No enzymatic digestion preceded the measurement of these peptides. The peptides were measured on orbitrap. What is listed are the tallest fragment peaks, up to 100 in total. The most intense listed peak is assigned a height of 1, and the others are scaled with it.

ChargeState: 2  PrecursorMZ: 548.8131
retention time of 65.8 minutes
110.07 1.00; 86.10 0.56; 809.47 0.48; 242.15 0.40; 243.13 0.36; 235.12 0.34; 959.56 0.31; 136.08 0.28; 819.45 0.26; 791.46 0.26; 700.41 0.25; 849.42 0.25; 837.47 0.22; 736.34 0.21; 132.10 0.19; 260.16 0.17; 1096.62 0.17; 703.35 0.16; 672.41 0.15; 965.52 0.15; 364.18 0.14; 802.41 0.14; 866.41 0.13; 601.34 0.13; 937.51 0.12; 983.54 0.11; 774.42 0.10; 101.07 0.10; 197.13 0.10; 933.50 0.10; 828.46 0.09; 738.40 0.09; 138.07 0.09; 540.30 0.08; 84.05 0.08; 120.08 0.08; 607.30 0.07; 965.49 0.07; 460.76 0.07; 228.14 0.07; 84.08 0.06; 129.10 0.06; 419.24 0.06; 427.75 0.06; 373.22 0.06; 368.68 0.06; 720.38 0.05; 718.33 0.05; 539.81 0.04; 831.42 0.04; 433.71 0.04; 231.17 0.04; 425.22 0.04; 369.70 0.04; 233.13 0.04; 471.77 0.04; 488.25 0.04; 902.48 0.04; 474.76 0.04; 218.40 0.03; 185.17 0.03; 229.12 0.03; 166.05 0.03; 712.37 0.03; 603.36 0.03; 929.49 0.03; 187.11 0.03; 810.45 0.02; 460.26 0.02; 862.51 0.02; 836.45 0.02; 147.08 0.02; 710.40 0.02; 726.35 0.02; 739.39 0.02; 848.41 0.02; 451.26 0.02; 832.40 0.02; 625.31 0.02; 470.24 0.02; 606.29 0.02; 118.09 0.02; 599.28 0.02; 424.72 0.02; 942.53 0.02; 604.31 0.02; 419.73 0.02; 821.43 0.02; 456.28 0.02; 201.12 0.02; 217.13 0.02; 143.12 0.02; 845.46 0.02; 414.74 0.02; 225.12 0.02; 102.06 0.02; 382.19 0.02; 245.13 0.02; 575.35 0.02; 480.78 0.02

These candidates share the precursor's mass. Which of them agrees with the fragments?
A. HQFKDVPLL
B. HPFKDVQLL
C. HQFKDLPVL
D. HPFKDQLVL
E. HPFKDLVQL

Pick E, HPFKDLVQL.

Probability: 99%
Ions assigned: 84.05 [imm(Q-NH3)] | 84.08 [imm(K-NH3)] | 86.10 [imm(L/I)] | 101.07 [imm(Q)] | 110.07 [imm(H)] | 120.08 [imm(F)] | 132.10 [y1] | 201.12 [int. DL-CO] | 217.13 [int. PF-CO] | 228.14 [int. VQ] | 229.12 [int. DL] | 235.12 [b2] | 242.15 [y2-H2O] | 243.13 [y2-NH3] | 245.13 [int. PF] | 260.16 [y2] | 364.18 [b3-H2O] | 369.70 [b6++] | 373.22 [int. PFK] | 382.19 [b3] | 419.24 [b7++] | 456.28 [int. KDLV] | 471.77 [y8-NH3++] | 474.76 [b8-NH3++] | 488.25 [int. PFKD] | 539.81 [p-H2O++] | 540.30 [p-NH3++] | 601.34 [int. PFKDL] | 607.30 [b5-H2O] | 625.31 [b5] | 700.41 [int. PFKDLV] | 710.40 [a6] | 720.38 [b6-H2O] | 738.40 [b6] | 809.47 [a7] | 819.45 [b7-H2O] | 837.47 [b7] | 862.51 [y7] | 942.53 [y8-NH3] | 959.56 [y8] | 965.52 [b8] | 1096.62 [p]